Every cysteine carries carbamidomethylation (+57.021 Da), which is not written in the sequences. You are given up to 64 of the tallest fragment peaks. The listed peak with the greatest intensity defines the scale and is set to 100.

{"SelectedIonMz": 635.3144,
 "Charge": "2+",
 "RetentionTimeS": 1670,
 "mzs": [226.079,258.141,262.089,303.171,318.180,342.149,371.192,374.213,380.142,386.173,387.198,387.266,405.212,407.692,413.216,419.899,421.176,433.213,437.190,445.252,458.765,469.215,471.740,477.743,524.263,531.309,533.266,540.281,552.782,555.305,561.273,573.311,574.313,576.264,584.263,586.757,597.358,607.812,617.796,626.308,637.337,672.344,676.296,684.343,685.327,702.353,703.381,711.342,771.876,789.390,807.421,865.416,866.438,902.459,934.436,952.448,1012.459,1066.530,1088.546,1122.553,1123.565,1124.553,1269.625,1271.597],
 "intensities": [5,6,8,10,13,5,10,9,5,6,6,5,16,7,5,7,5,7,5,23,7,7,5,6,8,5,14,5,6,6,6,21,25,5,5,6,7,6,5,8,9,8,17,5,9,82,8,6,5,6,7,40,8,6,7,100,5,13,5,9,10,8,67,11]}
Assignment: FGISYEQAAQR, probability 99%
Calculated monoisotopic mass: 1268.6149 Da
Mass error: -0.6 ppm
Intensity explained: 60%
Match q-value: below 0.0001
Ions assigned: y8+ = 952.448 | y6+ = 702.353 | prec+ = 1269.625 | y7+ = 865.416 | y4+ = 445.252 | y5+ = 573.311 | b4+ = 405.212 | y9++ = 533.266 | b3+ = 318.180 | y10+ 13C = 1123.565 | y3+ = 374.213 | y6-NH3+ = 685.327 | y10+ = 1122.553 | prec-H2O++ = 626.308 | y9-H2O++ = 524.263 | y7++ = 433.213 | y8-H2O+ = 934.436 | b4-H2O+ = 387.198 | y10-H2O++ = 552.782 | internal SYE = 380.142 | y6-H2O+ = 684.343

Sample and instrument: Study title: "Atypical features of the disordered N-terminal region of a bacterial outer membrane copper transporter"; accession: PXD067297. Sample organism: Caulobacter vibrioides NA1000. Experimental condition: strain: NA1000; medium: PYE. The proteins had been digested by trypsin. Data were collected on timsTOF Pro.